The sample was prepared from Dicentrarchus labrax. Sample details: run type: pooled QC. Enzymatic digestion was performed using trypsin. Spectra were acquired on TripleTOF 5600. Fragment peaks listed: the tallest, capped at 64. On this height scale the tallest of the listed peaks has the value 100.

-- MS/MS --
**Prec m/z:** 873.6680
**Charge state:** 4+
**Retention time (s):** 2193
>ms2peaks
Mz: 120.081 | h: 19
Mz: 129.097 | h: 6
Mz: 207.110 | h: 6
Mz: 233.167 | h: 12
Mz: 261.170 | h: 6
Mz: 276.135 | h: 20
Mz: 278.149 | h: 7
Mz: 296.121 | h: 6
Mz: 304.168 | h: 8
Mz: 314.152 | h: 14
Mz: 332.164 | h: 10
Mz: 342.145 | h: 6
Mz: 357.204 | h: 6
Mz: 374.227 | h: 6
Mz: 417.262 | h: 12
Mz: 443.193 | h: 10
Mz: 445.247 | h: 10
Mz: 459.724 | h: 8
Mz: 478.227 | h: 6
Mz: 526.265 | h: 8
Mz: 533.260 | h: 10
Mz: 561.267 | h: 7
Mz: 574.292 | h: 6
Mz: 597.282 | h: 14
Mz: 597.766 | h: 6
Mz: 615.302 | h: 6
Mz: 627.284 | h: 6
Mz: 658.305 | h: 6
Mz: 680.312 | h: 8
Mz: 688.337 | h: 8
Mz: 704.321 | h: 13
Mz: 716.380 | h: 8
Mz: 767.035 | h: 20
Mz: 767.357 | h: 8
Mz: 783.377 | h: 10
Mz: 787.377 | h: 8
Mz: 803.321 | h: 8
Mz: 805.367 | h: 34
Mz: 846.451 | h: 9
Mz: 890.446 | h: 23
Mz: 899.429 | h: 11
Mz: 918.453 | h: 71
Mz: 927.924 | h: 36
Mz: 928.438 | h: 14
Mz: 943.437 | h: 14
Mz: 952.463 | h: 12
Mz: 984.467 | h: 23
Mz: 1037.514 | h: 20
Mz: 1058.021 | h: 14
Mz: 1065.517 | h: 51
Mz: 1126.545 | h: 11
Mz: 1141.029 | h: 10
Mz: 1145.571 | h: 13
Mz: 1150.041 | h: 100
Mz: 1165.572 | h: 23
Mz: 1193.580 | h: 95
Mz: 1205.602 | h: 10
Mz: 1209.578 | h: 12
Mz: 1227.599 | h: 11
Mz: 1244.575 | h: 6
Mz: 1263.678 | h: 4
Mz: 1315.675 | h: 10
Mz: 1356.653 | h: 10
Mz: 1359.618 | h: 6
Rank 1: FRC[Propionamide]PETLFQPSFIGMESAGIHETAYNSIM[Oxidation]K
Assignment confidence: 85%
Not ruled out: FRC[Propionamide]PETLFQPSFIGM[Oxidation]ESAGIHETAYNSIMK, probability 5%
Monoisotopic mass: 3490.6360 Da
Explained intensity: 58%
Backbone bonds with an ion: 9 of 29
Ions assigned for the leading candidate: immonium F (120.081); internal-FQ (276.135); internal-PSFI (445.247); b7++ (459.724); b3+ (478.227); b8++ (533.260); b9++ (597.282); b5+ (704.321); y21+++ (767.035); b6+ (805.367); b7+ (918.453); y17++ (927.924); y18-CH4SO++ (952.463); y18++ (984.467); b8+ (1065.517); y21-H2O++ (1141.029); y21++ (1150.041); b9+ (1193.580); y10+ (1209.578); y12-CH4SO+ (1315.675)